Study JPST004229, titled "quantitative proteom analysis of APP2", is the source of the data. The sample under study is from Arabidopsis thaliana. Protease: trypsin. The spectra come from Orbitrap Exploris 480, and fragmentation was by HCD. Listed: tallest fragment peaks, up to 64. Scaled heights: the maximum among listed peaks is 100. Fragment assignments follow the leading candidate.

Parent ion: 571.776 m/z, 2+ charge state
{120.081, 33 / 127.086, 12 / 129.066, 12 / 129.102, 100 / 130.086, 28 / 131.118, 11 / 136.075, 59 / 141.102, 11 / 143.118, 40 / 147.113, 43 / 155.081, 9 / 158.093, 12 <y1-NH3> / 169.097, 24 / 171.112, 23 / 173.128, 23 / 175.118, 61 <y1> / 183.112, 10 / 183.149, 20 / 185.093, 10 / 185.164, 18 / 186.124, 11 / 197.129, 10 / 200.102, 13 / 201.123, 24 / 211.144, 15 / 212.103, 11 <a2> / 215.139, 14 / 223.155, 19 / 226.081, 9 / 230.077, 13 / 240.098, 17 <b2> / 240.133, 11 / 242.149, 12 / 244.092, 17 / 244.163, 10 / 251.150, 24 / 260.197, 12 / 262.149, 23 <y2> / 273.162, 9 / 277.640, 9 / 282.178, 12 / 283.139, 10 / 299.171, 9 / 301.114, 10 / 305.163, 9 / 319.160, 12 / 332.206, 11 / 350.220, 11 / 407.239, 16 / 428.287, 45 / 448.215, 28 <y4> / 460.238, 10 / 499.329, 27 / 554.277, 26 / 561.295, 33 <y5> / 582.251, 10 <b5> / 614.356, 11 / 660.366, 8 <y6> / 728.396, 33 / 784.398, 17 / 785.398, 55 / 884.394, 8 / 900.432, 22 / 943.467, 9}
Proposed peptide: [Gln->pyro-Glu]-QQENVLGESR
Reliability: very strong, 99%
Share of listed intensity explained: 16% | Cleavages seen: 6 of 9 | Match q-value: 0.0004 | Observed mass: 1141.537 Da
Looks chimeric with: HIVGM[Oxidation]TGDGVNDAPALK, charge 3, m/z 570.95; its peaks: y1 147.113, b2 251.150, y2 260.197, b3 350.220, b4 407.239, y4 428.287, b5 554.277, y7 728.396, b9 884.394